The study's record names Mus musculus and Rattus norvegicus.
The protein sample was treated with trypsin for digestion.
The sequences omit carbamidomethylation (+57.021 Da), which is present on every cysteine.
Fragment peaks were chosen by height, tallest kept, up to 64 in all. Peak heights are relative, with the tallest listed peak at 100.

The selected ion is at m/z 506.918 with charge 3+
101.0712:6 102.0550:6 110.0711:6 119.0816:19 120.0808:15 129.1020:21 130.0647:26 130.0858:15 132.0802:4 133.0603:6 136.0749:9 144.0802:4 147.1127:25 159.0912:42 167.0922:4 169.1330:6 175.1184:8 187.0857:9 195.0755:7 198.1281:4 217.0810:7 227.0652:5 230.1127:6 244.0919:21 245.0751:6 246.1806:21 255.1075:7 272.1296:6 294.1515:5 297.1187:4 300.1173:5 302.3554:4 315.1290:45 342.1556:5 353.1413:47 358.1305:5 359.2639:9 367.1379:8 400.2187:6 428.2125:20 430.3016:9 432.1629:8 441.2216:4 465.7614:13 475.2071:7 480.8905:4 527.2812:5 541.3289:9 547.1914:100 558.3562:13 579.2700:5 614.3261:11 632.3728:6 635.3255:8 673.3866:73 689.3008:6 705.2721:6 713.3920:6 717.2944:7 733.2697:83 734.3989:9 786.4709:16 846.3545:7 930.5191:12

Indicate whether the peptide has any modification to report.
No, none to report.

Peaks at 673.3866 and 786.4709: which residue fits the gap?
The gap amounts to 113.0843; the matching residue is leucine or isoleucine (L/I) at residue mass 113.0841.

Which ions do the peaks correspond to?
147.1127 → y1 +K
246.1806 → y2 +V
359.2639 → y3 +I
430.3016 → y4 +A
558.3562 → y5 +Q
673.3866 → y6 +D
786.4709 → y7 +I
432.1629 → b3 +DRC
547.1914 → b4 +D
733.2697 → b5 +W
367.1379 → b5^2
846.3545 → b6 +I
129.1020 → y1-H2O
130.0858 → y1-NH3
541.3289 → y5-NH3
255.1075 → b2-NH3
358.1305 → b5-H2O^2
705.2721 → a5
244.0919 → internal-DQ
315.1290 → internal-DQA
428.2125 → internal-IDQA
101.0712 → imm. Q
159.0912 → imm. W

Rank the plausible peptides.
DRCDWIDQAIVK [99%]